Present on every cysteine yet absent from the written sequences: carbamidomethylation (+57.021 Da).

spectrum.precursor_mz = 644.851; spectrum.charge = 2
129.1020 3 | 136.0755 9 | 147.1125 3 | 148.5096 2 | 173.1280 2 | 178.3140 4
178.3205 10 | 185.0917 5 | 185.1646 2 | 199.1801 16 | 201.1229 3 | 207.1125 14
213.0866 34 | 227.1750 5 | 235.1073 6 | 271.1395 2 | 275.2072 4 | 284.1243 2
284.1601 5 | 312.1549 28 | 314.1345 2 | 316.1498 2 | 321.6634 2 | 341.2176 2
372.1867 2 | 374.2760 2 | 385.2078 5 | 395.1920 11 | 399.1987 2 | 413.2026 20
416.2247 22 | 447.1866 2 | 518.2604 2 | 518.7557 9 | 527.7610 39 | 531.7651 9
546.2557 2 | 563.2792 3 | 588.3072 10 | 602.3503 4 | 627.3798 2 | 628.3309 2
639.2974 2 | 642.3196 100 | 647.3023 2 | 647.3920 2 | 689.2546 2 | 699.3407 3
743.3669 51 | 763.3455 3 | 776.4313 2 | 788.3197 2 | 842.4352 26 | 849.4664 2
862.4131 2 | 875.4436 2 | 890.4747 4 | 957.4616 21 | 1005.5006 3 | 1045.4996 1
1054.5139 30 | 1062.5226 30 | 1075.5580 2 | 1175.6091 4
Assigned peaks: [(147.1125, "y1+"), (275.2072, "y2+"), (374.2760, "y3+"), (647.3920, "y5+"), (776.4313, "y6+"), (890.4747, "y7+"), (1005.5006, "y8+"), (1062.5226, "y9+"), (531.7651, "y9++"), (1175.6091, "y10+"), (588.3072, "y10++"), (227.1750, "b2+"), (129.1020, "y1-H2O+"), (1045.4996, "y9-NH3+"), (563.2792, "b10-NH3++"), (199.1801, "a2+")]
Top hit: LLGDNECLVKK
ID confidence: near certain, 99%
Chemical formula: C55H97N15O18S
Share of listed intensity explained: 17%
Cleavages seen: 9 of 10
Measured neutral mass: 1287.687 Da
Order taken from the database: C7-L8
Likely co-fragmented peptide: YAPDVTPEPGSR, charge 2, m/z 644.81; its peaks: b2+ 235.1073, y4+ 416.2247, b4+ 447.1866, b5+ 546.2557, y6+ 642.3196, b6+ 647.3023, y7+ 743.3669, y8+ 842.4352, y9+ 957.4616, y10+ 1054.5139

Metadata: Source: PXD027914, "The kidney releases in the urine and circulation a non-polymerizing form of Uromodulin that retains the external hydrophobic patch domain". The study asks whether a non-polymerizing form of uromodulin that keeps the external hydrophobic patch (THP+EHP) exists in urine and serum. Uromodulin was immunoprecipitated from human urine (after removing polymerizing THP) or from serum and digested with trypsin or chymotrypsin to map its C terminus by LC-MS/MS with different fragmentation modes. The sample: organism: Homo sapiens; method: Orbitrap Fusion Lumos, trypsin digest, EThcD. Enzyme used for proteolysis: trypsin. Precursors were fragmented using HCD.